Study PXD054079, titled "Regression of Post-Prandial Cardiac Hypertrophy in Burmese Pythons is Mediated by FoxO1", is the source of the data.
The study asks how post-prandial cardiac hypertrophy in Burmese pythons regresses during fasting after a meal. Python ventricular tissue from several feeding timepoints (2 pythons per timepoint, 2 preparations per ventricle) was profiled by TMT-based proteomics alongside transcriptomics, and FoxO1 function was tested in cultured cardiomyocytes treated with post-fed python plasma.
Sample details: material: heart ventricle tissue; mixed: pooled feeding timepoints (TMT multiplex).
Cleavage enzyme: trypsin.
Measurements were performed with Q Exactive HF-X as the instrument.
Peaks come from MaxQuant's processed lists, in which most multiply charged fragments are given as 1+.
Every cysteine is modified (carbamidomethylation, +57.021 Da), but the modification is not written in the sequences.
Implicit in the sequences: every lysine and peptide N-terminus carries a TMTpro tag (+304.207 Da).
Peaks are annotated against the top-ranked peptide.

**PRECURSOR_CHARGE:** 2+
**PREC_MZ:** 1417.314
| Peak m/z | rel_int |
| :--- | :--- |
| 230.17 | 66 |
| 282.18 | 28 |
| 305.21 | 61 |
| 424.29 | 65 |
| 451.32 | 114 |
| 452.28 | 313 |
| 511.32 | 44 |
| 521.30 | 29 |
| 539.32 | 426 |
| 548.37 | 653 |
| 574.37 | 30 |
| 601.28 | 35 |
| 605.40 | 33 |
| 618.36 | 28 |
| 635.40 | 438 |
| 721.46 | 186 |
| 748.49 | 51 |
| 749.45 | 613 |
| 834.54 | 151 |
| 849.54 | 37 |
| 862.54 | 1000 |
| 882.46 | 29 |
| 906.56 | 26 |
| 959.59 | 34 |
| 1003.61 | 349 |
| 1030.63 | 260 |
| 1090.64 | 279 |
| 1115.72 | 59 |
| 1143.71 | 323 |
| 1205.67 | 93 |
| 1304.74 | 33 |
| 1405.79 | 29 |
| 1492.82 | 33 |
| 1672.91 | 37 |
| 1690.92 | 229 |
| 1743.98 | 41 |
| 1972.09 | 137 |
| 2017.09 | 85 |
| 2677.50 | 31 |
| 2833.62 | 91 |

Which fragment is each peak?
LPA internal 282.18, tag ion 305.21, a1 424.29, y1 451.32, b1 452.28, a2 511.32, b2-H2O 521.30, b2 539.32, y2 548.37, PTSTVD internal 601.28, PILPAL internal 605.40, b3-H2O 618.36, y3 635.40, a4 721.46, y4 748.49, b4 749.45, a5 834.54, y5 849.54, b5 862.54, y6 906.56, b6 959.59, y7 1003.61, b7 1030.63, y8 1090.64, a8 1115.72, b8 1143.71, y9 1205.67, y10 1304.74, y11 1405.79, y12 1492.82, y14-H2O 1672.91, y14 1690.92, b14 1743.98, y17 1972.09, p 2833.62

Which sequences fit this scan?
FSPILPALPTSTVDSPGTISPK
Confidence: almost certain, 99%
Competing matches: -

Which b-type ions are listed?
b1, b2, b4, b5, b6, b7, b8 and b14.

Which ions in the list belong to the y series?
y1, y2, y3, y4, y5, y6, y7, y8, y9, y10, y11, y12, y14 and y17.

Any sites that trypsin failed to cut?
No missed sites.